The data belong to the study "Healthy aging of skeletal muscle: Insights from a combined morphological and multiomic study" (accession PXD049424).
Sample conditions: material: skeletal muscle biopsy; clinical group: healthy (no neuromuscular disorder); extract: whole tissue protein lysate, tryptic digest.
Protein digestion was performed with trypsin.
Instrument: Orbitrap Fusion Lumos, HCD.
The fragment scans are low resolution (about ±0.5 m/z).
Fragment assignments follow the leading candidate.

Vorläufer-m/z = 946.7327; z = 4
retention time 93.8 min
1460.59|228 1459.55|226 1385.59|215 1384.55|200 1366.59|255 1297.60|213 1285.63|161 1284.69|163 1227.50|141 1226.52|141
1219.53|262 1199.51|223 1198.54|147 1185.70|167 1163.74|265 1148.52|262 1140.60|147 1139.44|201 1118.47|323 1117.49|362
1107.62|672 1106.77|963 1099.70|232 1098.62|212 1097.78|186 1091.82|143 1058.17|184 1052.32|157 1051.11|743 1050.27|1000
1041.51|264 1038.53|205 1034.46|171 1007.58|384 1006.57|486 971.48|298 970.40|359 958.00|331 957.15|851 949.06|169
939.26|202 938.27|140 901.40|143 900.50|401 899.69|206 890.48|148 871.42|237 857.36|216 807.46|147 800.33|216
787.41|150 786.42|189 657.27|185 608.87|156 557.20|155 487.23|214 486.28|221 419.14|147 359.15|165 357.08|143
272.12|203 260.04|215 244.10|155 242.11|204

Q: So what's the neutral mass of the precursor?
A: 3782.902 Da, obtained as 4 × (m/z − 1.00728).

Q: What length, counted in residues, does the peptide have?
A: Peptide length = 37 residues.

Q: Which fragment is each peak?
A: 1050.27 y20²⁺; 1106.77 y21²⁺; 957.15 y18²⁺; 1006.57 y19²⁺; 1117.49 b11; 970.40 b10; 1118.47 b11 M+1; 1366.59 y13-H2O; 871.42 y16²⁺; 1460.59 b15 M+1; 1459.55 b15; 1199.51 b12-NH3 or y35-H2O³⁺; 857.36 b9; 260.04 y2; 1385.59 y13 M+1; 1297.60 y12; 1038.53 y9; 242.11 b3; 1139.44 y10; 1384.55 y13; 786.42 y7; 657.27 y6 or b7; 359.15 y3; 1284.69 y25²⁺; 244.10 y4²⁺; 1140.60 y10 M+1; 1198.54 y23²⁺ or b12-H2O

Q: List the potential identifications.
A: GLAADQTEALFVGDAILSVNGEDLSSATHDEAVQVLK
Assignment confidence: very high, 99%

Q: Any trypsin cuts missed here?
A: Zero.

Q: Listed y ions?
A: y2, y3, y4, y7, y9, y10, y12, y13, y16, y18, y19, y20, y21 and y25.